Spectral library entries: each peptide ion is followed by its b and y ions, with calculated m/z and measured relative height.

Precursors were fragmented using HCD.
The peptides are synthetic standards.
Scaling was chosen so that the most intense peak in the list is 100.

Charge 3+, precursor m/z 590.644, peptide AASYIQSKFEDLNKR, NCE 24
143.081=39% [b2] | 175.119=4% [y1] | 230.114=14% [b3] | 265.674=4% [y4(2+)] | 323.188=5% [y5(2+)]
387.709=2% [y6(2+)] | 393.177=6% [b4] | 417.257=3% [y3] | 461.243=4% [y7(2+)] | 506.261=3% [b5]
525.291=3% [y8(2+)] | 530.341=5% [y4] | 563.282=1% [b10(2+)] | 568.807=19% [y9(2+)] | 632.836=34% [y10(2+)]
645.368=5% [y5] | 689.378=46% [y11(2+)] | 770.910=26% [y12(2+)] | 774.410=3% [y6] | 814.426=100% [y13(2+)]
849.944=12% [y14(2+)] | 921.479=4% [y7] | 1136.606=1% [y9]

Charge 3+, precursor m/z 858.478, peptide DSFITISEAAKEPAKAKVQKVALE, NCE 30
148.060=13% [y1] | 203.066=13% [b2] | 261.145=13% [y2] | 332.182=3% [y3] | 350.135=77% [b3]
463.219=27% [b4] | 559.345=10% [y5] | 564.266=30% [b5] | 641.398=17% [y12(2+)] | 687.404=7% [y6]
705.919=3% [y13(2+)] | 769.967=10% [y14(2+)] | 786.472=10% [y7] | 805.485=17% [y15(2+)] | 830.433=23% [b16(2+)]
841.004=30% [y16(2+)] | 894.481=7% [b17(2+)] | 905.525=17% [y17(2+)] | 914.567=7% [y8] | 949.041=83% [y18(2+)]
985.604=7% [y9] | 1005.583=40% [y19(2+)] | 1056.107=100% [y20(2+)] | 1112.649=23% [y21(2+)] | 1121.626=3% [b21(2+)]
1157.144=7% [b22(2+)] | 1186.183=3% [y22(2+)] | 1281.789=13% [y12] | 1292.637=3% [b12]

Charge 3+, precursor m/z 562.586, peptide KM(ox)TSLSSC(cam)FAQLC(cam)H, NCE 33
156.077=100% [y1] | 276.138=3% [b2] | 279.129=2% [y4(2+)] | 314.647=2% [y5(2+)] | 316.107=32% [y2]
332.670=6% [b6(2+)] | 376.186=1% [b7(2+)] | 377.185=1% [b3] | 388.181=1% [y6(2+)] | 429.191=20% [y3]
456.202=1% [b8(2+)] | 464.217=6% [b4] | 468.197=2% [y7(2+)] | 557.250=9% [y4] | 577.301=14% [b5]
628.287=29% [y5] | 629.284=9% [b11(2+)] | 664.333=7% [b6] | 751.365=5% [b7] | 775.356=14% [y6]
935.386=2% [y7]

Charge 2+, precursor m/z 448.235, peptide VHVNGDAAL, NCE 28
132.102=72% [y1] | 203.139=23% [y2] | 237.135=17% [b2] | 311.651=8% [b6(2+)] | 336.203=15% [b3]
347.169=5% [b7(2+)] | 450.246=6% [b4] | 507.267=3% [b5] | 622.294=36% [b6] | 693.331=100% [b7]
764.369=59% [b8]